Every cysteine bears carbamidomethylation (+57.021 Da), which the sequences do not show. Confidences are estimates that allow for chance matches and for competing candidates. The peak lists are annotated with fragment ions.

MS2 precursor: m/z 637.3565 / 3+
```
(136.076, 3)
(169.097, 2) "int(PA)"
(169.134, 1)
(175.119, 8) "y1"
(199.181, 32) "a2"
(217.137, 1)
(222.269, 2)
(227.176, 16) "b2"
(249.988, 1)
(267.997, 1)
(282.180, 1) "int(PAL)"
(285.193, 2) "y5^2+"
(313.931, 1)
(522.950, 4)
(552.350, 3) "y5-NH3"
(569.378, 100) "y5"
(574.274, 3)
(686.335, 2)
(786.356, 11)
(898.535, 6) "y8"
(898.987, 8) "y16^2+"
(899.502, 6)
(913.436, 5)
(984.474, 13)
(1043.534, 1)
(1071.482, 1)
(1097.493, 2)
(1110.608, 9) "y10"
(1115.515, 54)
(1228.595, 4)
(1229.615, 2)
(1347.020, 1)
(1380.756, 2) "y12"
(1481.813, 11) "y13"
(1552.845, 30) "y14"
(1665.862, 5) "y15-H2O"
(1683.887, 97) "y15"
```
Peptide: IIMATNRPDTLDPALLR, probability 99%
Modified residues: none; Monoisotopic mass: 1909.0455 Da; Precursor error: +1.1 ppm; Bonds covered: 9 of 16; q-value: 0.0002; Protein match: AAA+ ATPase domain-containing protein (BJF96_g2144, A0A2J8FDP9)

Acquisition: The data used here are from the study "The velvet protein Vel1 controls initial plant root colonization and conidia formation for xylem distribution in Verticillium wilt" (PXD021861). Sampled organism(s): Verticillium dahliae JR2. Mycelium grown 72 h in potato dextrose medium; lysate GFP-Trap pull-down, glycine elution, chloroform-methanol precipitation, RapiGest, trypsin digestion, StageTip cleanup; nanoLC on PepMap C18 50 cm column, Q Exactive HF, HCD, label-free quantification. Sample conditions: strain: JR2; material: mycelium; medium: potato dextrose medium; time: 72 h growth; extract: GFP-Trap affinity pull-down. Digestion enzyme: trypsin. Instrument for these spectra: Q Exactive HF. Fragment m/z values are singly charged equivalents where a charge could be assigned, and as recorded otherwise.